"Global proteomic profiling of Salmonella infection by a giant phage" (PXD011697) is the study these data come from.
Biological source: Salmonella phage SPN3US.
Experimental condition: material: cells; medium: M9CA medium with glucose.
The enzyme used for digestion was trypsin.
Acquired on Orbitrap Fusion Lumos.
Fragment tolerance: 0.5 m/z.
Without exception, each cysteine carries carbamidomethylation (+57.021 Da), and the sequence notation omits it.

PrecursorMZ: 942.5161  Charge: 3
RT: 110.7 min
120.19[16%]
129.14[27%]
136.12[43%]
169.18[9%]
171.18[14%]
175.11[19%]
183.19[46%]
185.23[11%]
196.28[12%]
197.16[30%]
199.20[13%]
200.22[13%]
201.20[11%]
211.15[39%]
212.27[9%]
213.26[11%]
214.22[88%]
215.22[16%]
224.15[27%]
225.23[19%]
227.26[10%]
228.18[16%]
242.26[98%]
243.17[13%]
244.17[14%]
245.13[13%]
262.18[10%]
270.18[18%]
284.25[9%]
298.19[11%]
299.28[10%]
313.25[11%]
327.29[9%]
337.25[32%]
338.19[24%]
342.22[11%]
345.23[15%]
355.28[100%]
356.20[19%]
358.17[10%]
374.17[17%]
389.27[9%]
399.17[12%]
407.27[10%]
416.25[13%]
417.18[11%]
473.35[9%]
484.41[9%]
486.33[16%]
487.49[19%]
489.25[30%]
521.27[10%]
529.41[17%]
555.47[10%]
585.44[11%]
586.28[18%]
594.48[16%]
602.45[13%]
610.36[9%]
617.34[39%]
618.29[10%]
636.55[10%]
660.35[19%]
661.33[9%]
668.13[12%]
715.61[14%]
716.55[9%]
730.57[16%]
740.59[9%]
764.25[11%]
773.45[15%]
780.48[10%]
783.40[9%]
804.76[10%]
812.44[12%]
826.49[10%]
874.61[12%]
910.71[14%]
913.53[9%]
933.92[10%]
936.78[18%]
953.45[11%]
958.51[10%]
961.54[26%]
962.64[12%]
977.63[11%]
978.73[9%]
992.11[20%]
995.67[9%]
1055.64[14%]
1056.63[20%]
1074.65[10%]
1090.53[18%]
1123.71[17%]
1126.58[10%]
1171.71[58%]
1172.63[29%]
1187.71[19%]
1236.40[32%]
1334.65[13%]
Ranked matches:
  QLLPIYDKPM[Oxidation]IYYPLSTLMLAGIR (secure, 99%)
Formula: C133H213N29O34S2
Monoisotopic mass: 2824.5271 Da
Bond coverage: 16 of 23
Order taken from the database: Q1-L2, I5-D7, P9-Y12, G22-I23
Assigned peaks:
136.12	imm(Y)
175.11	y(1)
214.22	a(2)
224.15	b(2)-H2O
242.26	b(2)
270.18	y(2)-H2O
337.25	b(3)-H2O
345.23	y(3)
355.28	b(3)
356.20	b(3) M+1
416.25	y(4)
486.33	b(8)²⁺
529.41	y(5)
660.35	y(6)
661.33	y(6) M+1
668.13	y(12)²⁺
773.45	y(7)
826.49	b(7)-NH3
874.61	y(8)
936.78	p-H2O³⁺
961.54	y(9)
962.64	y(9) M+1
992.11	y(17)²⁺
1056.63	y(10)-H2O
1074.65	y(10)
1171.71	y(11)
1172.63	y(11) M+1
1187.71	y(20)²⁺
1236.40	y(21)²⁺